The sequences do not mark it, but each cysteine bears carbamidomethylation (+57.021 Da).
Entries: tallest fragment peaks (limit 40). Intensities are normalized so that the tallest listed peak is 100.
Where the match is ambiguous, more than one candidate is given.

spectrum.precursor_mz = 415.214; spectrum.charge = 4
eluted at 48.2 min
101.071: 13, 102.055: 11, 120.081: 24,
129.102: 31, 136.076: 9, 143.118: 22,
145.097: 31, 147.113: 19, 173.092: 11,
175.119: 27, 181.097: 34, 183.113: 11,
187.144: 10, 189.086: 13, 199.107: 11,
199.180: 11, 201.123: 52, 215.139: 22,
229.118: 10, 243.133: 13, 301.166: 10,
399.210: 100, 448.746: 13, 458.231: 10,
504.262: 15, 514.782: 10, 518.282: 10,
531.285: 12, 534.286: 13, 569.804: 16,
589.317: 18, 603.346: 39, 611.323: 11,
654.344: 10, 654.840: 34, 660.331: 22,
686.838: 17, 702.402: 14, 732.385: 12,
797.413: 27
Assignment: ITASM(ox)AHN(deam)REELLR
Probability: 65%
Precursor neutral mass: 1656.827 Da
Fragment ions: 102.055 imm. E; 175.119 y1; 187.144 a2; 215.139 b2; 458.231 y11 3+; 534.286 y8 2+; 569.804 y9 2+; 654.840 y11-CH4SO 2+; 686.838 y11 2+

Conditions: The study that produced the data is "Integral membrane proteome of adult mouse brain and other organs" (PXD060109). Taxonomy: Mus musculus. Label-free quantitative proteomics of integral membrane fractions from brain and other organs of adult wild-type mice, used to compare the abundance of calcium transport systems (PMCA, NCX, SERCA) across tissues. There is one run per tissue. Membrane preparations extracted with 100 mM Na2CO3 pH 11, pellets solubilized in ComplexioLyte91, short SDS-PAGE, in-gel tryptic digestion; nanoLC C18 reversed-phase, LTQ Orbitrap XL (also Q Exactive HF-X), label-free quantification. Proteins were digested with trypsin.